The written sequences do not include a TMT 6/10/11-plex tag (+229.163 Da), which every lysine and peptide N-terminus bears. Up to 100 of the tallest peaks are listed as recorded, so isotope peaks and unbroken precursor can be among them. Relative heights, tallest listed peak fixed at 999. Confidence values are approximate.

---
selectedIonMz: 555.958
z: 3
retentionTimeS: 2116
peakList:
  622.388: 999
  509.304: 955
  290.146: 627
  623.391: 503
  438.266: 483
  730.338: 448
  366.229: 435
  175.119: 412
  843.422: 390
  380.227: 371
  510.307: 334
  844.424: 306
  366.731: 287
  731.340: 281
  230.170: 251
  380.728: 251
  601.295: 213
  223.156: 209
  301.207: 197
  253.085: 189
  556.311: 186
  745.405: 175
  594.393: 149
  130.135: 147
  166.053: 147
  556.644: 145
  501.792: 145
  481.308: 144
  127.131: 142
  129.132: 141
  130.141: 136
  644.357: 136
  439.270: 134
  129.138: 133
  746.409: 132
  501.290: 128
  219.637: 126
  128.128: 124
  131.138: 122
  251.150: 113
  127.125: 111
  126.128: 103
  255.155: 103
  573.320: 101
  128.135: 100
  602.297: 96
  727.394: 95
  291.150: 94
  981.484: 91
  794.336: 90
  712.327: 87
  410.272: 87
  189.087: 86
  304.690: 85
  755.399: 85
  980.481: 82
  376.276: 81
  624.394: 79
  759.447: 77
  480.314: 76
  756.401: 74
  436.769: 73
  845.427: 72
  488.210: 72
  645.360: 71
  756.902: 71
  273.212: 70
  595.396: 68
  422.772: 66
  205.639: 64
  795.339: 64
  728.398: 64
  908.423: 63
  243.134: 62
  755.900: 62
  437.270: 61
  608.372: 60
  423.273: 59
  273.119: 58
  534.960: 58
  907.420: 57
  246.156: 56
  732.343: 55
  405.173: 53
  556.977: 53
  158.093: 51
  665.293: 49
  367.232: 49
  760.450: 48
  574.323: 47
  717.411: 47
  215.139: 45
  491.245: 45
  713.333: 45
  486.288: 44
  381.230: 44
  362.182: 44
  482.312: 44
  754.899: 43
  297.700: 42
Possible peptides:
1) AHALHIELM(ox)DDR [0.99]
Formula: C68[13C]4H117N20[15N]O22S | Share of listed intensity explained: 75% | Backbone bonds with an ion: 10 of 11 | Protein's organism: Drosophila melanogaster | Precursor neutral mass: 1664.852 Da | Residues the ladder does not order: L8-M9
Identified fragments:
b4 622.388
b3 509.304
y2 290.146
b4 M+1 623.391
b2 438.266
y6-CH4SO 730.338
y1 175.119
y7-CH4SO 843.422
b5++ 380.227
b3 M+1 510.307
y7-CH4SO M+1 844.424
y6-CH4SO M+1 731.340
cleaved tag 230.170
b5++ M+1 380.728
y5-CH4SO 601.295
internal LH-CO 223.156
b1 301.207
a4 594.393
reporter ion 130.135
b7++ M+1 501.792
a3 481.308
reporter ion 127.131
reporter ion 129.132
reporter ion 130.141
b2 M+1 439.270
reporter ion 129.138
b7++ 501.290
b2++ 219.637
reporter ion 128.128
reporter ion 131.138
internal LH 251.150
reporter ion 127.125
reporter ion 126.128
b3++ 255.155
reporter ion 128.135
y5-CH4SO M+1 602.297
y2 M+1 291.150
y8-CH4SO M+1 981.484
y6 794.336
a2 410.272
y8-CH4SO 980.481
b4 M+2 624.394
b5 759.447
b6++ 436.769
y7-CH4SO M+2 845.427
y4-CH4SO 488.210
a1 273.212
a4 M+1 595.396
y6 M+1 795.339
y7 M+1 908.423
internal IE 243.134
b6++ M+1 437.270
y2-NH3 273.119
y7 907.420
y6-CH4SO M+2 732.343
y3 405.173
y1-NH3 158.093
y5 665.293
b5 M+1 760.450
internal IE-CO 215.139
b5++ M+2 381.230
a3 M+1 482.312

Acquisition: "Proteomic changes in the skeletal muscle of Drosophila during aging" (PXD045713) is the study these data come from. Taxonomy: Drosophila melanogaster. The sample: run type: fraction series; strain: w1118; material: thorax (skeletal muscle), male; mixed conditions: age 1 week and 8 weeks; fraction: 14. enzyme=trypsin. The instrument in this experiment was Orbitrap Fusion; ions were fragmented by HCD.